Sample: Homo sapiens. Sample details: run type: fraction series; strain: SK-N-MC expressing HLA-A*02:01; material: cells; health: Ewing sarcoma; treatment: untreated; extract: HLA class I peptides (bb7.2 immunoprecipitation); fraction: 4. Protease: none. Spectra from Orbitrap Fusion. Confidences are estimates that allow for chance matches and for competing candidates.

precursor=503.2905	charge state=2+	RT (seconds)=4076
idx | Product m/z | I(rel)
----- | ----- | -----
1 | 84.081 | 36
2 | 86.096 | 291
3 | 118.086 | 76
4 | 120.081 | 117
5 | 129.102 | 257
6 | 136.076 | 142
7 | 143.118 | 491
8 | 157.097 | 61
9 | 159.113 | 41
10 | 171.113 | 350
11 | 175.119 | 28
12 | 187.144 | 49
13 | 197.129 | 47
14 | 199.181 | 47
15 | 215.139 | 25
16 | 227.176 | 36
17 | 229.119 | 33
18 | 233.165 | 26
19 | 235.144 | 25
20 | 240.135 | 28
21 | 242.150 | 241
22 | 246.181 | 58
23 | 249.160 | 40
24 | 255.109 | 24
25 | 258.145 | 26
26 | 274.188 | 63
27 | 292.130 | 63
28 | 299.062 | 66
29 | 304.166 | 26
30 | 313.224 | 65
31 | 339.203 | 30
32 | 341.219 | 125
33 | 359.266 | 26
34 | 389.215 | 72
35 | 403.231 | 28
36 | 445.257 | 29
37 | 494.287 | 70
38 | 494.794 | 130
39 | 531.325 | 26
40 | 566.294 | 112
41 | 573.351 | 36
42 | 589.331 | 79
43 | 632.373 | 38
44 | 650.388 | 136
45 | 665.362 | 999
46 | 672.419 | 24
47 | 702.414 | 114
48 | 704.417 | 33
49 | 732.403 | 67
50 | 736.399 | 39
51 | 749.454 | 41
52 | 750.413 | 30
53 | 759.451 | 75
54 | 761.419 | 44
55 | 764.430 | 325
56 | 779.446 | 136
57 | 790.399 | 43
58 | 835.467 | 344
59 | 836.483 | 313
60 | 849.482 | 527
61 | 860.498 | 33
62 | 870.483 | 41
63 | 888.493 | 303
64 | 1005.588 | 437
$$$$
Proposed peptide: GVFLRVSEV
Posterior probability: 99%
PTMs: none
Formula: C46H76N12O13
Mass error: +1.0 ppm
Bonds covered: 7 of 8
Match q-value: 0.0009
From protein: Transcriptional regulator protein Pur-beta (PURB, Q96QR8)
Organism: Homo sapiens
Precursor neutral mass: 1004.566 Da
Identified fragments:
* 86.096 = imm(L/I)
* 118.086 = y1
* 120.081 = imm(F)
* 129.102 = a2
* 157.097 = b2
* 229.119 = y2-H2O
* 304.166 = b3
* 494.287 = parent-H2O^2
* 573.351 = b5
* 589.331 = y5
* 672.419 = b6
* 702.414 = y6
* 759.451 = b7
* 849.482 = y7
* 860.498 = a8
* 870.483 = b8-H2O
* 888.493 = b8
Probably co-isolated: GLSVYQIKV (2+, m/z 503.80): b2 171.113, y2 246.181, b3 258.145, y3 359.266, y5 650.388, y6 749.454, b7 761.419, y7 836.483